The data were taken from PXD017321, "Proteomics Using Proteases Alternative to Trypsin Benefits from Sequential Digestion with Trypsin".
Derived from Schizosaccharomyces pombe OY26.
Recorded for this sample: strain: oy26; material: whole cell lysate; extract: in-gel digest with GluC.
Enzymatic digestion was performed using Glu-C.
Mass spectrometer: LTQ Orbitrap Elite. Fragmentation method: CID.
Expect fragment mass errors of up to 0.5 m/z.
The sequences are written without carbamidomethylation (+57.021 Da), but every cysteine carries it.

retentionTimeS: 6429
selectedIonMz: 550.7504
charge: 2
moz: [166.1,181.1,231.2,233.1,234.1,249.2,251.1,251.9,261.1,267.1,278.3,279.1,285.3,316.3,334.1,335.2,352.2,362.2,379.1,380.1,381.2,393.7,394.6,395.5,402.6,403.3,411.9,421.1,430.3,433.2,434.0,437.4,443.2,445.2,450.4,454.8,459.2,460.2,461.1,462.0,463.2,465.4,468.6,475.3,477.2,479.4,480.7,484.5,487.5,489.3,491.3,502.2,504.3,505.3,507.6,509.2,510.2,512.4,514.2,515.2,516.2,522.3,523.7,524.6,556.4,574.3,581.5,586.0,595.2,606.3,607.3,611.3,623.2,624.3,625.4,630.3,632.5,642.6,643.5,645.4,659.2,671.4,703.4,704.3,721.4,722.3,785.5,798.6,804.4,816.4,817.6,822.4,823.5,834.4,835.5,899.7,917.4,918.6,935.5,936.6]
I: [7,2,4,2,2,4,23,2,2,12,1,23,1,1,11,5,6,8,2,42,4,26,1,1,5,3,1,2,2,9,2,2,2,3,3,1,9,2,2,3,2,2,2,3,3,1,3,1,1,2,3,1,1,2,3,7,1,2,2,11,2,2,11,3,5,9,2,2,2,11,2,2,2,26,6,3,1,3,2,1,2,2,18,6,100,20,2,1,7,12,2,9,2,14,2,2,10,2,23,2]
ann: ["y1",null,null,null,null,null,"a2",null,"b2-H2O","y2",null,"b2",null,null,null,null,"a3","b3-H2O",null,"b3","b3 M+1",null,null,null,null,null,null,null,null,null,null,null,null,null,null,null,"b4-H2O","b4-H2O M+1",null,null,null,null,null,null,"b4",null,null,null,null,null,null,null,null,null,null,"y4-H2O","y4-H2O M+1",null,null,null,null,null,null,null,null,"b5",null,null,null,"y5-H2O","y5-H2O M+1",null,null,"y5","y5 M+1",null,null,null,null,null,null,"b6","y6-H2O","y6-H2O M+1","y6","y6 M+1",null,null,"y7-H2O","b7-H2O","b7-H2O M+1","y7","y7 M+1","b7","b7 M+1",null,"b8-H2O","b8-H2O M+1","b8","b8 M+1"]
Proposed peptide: DYTPPPYTF
Match probability: 99%
Modifications: none
Chemical formula: C54H69N9O16
Monoisotopic mass: 1099.4862 Da
Bonds covered: 7 of 8
Neutral mass: 1099.486 Da
Residues the ladder does not order: D1-Y2